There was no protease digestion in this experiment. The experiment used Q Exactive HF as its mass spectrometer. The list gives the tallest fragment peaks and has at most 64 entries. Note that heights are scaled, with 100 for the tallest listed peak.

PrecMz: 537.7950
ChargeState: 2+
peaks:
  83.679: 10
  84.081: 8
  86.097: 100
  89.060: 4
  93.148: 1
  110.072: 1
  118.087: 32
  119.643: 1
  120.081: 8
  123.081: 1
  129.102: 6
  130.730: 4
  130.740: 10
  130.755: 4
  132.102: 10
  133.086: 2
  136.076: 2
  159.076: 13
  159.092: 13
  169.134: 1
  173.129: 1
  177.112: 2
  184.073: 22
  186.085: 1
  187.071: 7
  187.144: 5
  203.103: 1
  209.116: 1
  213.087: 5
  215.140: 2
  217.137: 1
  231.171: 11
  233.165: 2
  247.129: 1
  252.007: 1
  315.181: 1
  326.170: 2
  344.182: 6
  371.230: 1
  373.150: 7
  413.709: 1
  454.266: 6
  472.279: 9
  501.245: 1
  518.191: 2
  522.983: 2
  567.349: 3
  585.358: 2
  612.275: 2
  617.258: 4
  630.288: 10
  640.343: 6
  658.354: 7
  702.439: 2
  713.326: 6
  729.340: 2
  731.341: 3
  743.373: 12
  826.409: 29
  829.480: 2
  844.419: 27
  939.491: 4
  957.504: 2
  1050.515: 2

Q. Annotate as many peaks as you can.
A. 84.081 is imm K-NH3, 86.097 is imm L/I, 118.087 is y1, 159.076 is a2, 159.092 is imm W, 187.071 is b2, 187.144 is internal LT-CO, 215.140 is internal LT, 231.171 is y2, 315.181 is internal WK, 326.170 is internal ELT-H2O, 344.182 is internal ELT, 371.230 is internal KEL, 373.150 is b3, 413.709 is b7-H2O^2+, 472.279 is internal KELT, 501.245 is b4, 612.275 is b5-H2O, 630.288 is b5, 702.439 is y6, 743.373 is b6, 826.409 is b7-H2O, 844.419 is b7, 939.491 is b8-H2O, 957.504 is b8

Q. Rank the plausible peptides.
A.
- DAWKELTIV	very strong

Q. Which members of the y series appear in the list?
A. y1, y2 and y6.